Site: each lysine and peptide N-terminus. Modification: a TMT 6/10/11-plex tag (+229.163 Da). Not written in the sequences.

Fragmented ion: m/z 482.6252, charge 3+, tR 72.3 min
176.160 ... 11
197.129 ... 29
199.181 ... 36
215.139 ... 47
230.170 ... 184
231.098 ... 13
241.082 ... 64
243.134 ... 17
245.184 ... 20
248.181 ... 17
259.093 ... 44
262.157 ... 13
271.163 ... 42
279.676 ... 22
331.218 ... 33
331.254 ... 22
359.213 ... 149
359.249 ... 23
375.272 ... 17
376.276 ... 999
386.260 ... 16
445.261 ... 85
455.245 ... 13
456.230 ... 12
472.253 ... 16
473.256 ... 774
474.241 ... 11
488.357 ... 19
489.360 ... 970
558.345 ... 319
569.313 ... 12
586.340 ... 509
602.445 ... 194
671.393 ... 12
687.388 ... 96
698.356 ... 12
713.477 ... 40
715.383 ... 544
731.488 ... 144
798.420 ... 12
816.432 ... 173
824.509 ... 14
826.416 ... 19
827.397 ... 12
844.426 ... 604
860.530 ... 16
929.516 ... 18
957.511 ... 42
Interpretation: ENIEEIIK
ID confidence: 99%
Alternative assignments: none close
Mods: only the fixed ones | Intensity explained: 95% | Backbone bonds with an ion: 7 of 7 | Source protein: alanine transaminase (Alat, Q9VYD9) | Protein's organism: Drosophila melanogaster | Neutral mass: 1444.854 Da | Order not shown by the fragments: none
Fragment ions: 215.139: int IE-CO, 230.170: whole tag, 231.098: int EE-CO, 241.082: int EE-H2O, 243.134: int IE, 245.184: y2^2, 259.093: int EE, 331.218: a1, 359.213: b1, 359.249: y1-NH3, 376.276: y1, 445.261: a2, 455.245: b2-H2O, 456.230: b2-NH3, 473.256: b2, 489.360: y2, 558.345: a3, 569.313: b3-NH3, 586.340: b3, 602.445: y3, 687.388: a4, 698.356: b4-NH3, 713.477: y4-H2O, 715.383: b4, 731.488: y4, 816.432: a5, 826.416: b5-H2O, 827.397: b5-NH3, 844.426: b5, 860.530: y5, 929.516: a6, 957.511: b6

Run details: Source species: Drosophila melanogaster. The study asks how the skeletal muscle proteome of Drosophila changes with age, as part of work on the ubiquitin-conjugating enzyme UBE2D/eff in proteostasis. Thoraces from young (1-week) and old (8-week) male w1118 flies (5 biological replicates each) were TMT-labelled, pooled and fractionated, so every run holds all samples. Sample details: run type: fraction series; strain: w1118; material: thorax (skeletal muscle), male; mixed conditions: age 1 week and 8 weeks; fraction: 6. The sample was digested using trypsin. Acquisition details: instrument Orbitrap Fusion, fragmentation HCD.